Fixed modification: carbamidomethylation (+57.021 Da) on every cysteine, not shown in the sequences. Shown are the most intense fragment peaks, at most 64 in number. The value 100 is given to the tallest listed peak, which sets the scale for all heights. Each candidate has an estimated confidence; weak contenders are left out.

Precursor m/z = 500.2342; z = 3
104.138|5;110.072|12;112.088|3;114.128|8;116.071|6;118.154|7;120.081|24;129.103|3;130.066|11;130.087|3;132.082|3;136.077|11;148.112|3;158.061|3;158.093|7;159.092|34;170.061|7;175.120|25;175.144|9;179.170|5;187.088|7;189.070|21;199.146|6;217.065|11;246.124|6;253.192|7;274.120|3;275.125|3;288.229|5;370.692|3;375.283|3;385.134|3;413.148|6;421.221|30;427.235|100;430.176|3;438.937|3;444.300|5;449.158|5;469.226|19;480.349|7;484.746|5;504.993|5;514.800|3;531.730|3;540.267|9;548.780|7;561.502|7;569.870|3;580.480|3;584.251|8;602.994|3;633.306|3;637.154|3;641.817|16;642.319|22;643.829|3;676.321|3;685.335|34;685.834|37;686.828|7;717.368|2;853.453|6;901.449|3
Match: Q(deam)SWVSGLCEYLR
Posterior probability: 0.30
Other candidates: VSHGEGGGEEAATAAR 0.10; QSWVSGLCEYLR via the M+1 peak 0.05; another sequence or form 0.55
Ion assignments (top candidate):
* 112.09 = R-NH3 immonium
* 136.08 = Y immonium
* 158.09 = y1-NH3
* 159.09 = W immonium
* 175.12 = y1
* 540.27 = y9-NH3 2+
* 548.78 = y9 2+
* 633.31 = y10-NH3 2+
* 641.82 = y10 2+
* 642.32 = y10 2+ 13C
* 676.32 = y11-H2O 2+
* 685.34 = y11 2+
* 685.83 = y11 2+ 13C

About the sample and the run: The sample comes from Homo sapiens. Fragmentation was done with HCD.